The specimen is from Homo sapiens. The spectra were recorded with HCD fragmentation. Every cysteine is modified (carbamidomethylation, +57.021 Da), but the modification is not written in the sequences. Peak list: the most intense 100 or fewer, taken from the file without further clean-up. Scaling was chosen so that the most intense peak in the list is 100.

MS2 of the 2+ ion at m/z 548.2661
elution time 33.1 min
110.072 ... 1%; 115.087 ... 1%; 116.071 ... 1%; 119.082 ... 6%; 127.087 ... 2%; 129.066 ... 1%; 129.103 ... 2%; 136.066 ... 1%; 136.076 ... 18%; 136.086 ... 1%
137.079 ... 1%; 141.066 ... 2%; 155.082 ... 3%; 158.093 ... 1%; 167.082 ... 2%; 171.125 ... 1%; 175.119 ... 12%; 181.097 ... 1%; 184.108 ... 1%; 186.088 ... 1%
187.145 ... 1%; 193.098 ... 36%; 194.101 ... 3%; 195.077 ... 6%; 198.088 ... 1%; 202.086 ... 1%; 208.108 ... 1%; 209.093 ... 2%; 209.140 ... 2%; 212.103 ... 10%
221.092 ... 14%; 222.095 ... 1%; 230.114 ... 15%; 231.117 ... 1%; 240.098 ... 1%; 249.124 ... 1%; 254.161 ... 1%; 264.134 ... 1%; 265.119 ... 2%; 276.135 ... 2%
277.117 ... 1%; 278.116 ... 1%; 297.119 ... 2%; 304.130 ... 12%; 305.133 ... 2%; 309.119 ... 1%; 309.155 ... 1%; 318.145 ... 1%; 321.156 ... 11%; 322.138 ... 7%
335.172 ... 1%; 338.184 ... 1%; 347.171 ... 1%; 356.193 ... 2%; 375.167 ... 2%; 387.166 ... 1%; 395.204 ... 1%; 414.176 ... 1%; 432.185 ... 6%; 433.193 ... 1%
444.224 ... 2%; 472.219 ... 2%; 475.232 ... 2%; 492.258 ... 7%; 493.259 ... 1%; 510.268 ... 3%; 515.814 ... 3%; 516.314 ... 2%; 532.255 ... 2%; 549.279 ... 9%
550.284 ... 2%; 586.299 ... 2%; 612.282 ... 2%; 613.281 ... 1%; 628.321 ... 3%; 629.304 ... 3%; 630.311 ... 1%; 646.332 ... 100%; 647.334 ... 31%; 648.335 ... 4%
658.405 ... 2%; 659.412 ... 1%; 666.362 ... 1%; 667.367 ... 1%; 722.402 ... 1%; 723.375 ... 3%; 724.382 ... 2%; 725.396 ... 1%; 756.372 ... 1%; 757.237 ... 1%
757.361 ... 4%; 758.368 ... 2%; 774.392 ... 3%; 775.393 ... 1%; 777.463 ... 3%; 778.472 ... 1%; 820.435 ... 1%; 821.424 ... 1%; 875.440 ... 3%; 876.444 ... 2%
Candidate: GYTQPGPGYR
Match confidence: secure
Modifications: none
Chemical formula: C49H70N14O15
Calculated monoisotopic mass: 1094.5145 Da
Precursor mass error: +2.9 ppm
Explained intensity: 79%
Protein's organism: Homo sapiens
Labelled peaks: int(PG-CO) = 127.087; imm. Y = 136.076; imm. Y M+1 = 137.079; int(PG) = 155.082; y1-NH3+ = 158.093; y1+ = 175.119; a2+ = 193.098; a2+ M+1 = 194.101; int(GPG) = 212.103; b2+ = 221.092; b2+ M+1 = 222.095; int(TQ) = 230.114; int(TQ) M+1 = 231.117; int(YT) = 265.119; b3-H2O+ = 304.130; b3-H2O+ M+1 = 305.133; int(PGPG) = 309.155; int(PGY) = 318.145; y2-NH3+ = 321.156; b3+ = 322.138; y2+ = 338.184; int(GPGY) = 375.167; y3+ = 395.204; b4-H2O+ = 432.185; b4-H2O+ M+1 = 433.193; int(PGPGY) = 472.219; y4-NH3+ = 475.232; y4+ = 492.258; y4+ M+1 = 493.259; y5-NH3+ = 532.255; y6-NH3+ = 629.304; y6-NH3+ M+1 = 630.311; y6+ = 646.332; y6+ M+1 = 647.334; y6+ M+2 = 648.335; y7-NH3+ = 757.361; y7-NH3+ M+1 = 758.368; y7+ = 774.392; y7+ M+1 = 775.393; y8+ = 875.440; y8+ M+1 = 876.444